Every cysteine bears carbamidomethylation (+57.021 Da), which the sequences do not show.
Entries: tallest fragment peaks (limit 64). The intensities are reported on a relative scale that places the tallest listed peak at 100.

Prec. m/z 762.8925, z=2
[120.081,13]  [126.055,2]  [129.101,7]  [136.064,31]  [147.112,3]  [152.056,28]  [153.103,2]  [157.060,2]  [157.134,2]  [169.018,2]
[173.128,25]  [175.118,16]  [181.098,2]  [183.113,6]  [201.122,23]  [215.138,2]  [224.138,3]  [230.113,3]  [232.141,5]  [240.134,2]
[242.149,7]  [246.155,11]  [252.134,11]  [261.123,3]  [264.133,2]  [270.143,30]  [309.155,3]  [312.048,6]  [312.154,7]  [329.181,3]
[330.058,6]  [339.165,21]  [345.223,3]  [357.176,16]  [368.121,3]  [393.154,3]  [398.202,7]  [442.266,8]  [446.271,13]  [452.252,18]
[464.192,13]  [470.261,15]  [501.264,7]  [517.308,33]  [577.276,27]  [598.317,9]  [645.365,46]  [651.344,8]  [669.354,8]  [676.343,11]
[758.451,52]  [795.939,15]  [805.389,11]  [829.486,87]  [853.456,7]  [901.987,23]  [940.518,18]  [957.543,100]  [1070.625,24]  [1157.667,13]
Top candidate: SLS(+79.97)SLQALQATVAR
Posterior probability: 0.75
Runners-up: S(+79.97)LSSLQALQATVAR [0.25]
The peaks do not settle the modification site.
Protein match: Ubiquitin-associated and SH3 domain-containing protein A (UBASH3A, P57075); Position in protein: 382-395; Taxon: Homo sapiens; Observed mass: 1523.770 Da
Ion assignments, assuming the first:
173.128 → a2
175.118 → y1
183.113 → b2-H2O
201.122 → b2
242.149 → int. LQ
246.155 → y2
270.143 → b3-H3PO4
329.181 → int. SLQ
345.223 → y3
357.176 → b4-H3PO4
368.121 → b3
446.271 → y4
470.261 → b5-H3PO4
517.308 → y5
598.317 → b6-H3PO4
645.365 → y6
669.354 → b7-H3PO4
758.451 → y7
829.486 → y8
940.518 → y9-NH3
957.543 → y9
1070.625 → y10
1157.667 → y11

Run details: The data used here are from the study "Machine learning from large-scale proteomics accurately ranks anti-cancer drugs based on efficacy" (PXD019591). This one is from Homo sapiens. The sample: material: cancer cell line. Enzyme used for proteolysis: trypsin. Acquisition was done on Q Exactive Plus.